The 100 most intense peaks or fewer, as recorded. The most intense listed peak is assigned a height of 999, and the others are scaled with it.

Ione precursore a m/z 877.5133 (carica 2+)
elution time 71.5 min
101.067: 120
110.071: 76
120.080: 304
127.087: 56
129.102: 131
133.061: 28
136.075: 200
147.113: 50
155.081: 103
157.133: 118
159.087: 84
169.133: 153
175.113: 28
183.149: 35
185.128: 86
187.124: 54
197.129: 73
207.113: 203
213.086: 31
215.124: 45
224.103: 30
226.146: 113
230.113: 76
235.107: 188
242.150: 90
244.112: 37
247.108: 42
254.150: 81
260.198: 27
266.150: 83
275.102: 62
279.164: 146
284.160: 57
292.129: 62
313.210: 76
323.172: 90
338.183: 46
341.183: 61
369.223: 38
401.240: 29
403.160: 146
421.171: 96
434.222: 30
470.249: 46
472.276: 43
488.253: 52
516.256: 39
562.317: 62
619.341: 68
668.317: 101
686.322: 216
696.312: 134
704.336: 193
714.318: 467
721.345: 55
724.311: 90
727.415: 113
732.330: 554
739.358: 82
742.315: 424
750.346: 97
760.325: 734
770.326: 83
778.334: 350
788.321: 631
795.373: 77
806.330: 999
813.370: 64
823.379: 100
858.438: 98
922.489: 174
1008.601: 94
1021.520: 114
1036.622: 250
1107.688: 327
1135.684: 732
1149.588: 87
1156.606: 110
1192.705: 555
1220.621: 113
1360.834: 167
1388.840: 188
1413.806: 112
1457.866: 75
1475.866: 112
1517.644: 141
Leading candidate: ALGVETRPVLVGPVSFL (prob. 99%)
Theoretical neutral mass: 1753.0138 Da
Precursor mass error: -1.0 ppm
Bond coverage: 9 of 16
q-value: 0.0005
Precursor neutral mass: 1753.012 Da
Cleavage: one end was not made by the enzyme
Explained peaks:
120.08 imm F
157.13 a2+
185.13 b2+
242.15 b3+
254.15 internal VGP
266.15 internal PVS-H2O
284.16 internal PVS
341.18 internal GPVS
562.32 y5+
619.34 y6+
727.42 b7+
1036.62 b10+
1107.69 a11+
1135.68 b11+
1192.71 b12+
1360.83 a14+
1388.84 b14+
1413.81 y13+
1457.87 b15-H2O+
1475.87 b15+

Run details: The protease here was trypsin.